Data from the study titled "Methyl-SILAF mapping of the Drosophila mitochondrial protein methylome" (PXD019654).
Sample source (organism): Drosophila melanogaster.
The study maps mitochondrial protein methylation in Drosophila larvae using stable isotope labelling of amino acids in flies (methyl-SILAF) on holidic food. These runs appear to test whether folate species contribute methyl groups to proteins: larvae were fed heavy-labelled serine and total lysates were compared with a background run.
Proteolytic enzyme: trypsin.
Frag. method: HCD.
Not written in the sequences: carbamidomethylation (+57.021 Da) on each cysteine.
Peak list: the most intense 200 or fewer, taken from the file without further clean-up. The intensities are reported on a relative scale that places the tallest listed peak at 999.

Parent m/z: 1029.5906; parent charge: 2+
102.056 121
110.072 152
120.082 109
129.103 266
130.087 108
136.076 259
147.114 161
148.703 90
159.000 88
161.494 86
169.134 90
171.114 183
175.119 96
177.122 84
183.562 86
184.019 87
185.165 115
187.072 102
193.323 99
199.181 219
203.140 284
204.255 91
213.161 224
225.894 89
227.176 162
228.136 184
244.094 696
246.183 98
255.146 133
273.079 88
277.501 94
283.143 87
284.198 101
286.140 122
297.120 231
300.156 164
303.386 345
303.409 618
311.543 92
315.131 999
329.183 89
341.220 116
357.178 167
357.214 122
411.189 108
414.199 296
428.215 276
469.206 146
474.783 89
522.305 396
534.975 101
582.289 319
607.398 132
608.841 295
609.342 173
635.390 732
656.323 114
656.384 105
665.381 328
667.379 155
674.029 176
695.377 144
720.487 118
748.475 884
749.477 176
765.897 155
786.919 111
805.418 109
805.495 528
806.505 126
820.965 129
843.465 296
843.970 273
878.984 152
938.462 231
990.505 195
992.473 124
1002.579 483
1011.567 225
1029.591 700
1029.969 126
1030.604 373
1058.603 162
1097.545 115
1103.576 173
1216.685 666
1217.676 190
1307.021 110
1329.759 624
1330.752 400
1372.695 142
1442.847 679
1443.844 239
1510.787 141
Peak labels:
315.131 int(NEA)
748.475 b7
635.390 b6
1029.591 precursor(2+)
1442.847 b15
1329.759 b14
805.495 b8
1330.752 b14 iso1
522.305 b5
665.381 b14(2+)
843.465 b17(2+)
414.199 int(NEAV)
608.841 b13(2+)
203.140 y2
428.215 int(INEA)
843.970 b17(2+) iso1
1443.844 b15 iso1
297.120 int(NEA-H2O)
199.181 a2
749.477 b7 iso1
609.342 b13(2+) iso1
357.178 int(INE)
300.156 int(GEL)
227.176 b2
110.072 H immonium
878.984 b18(2+)
607.398 a6
806.505 b8 iso1
102.056 E immonium
341.220 int(LIN)
284.198 b3
283.143 int(GPGA)
Assignment: ILGTHIIGPGAGELINEAVLA [99%]
Elemental formula: C93H156N24O28
Precursor mass error: +7.1 ppm
Protein: Dihydrolipoyl dehydrogenase (Dld, Q9VVL7)
Taxon: Drosophila melanogaster
Termini: one end was not made by the enzyme
Order taken from the database: T4-H5, P9-E13, N16-E17, L20-A21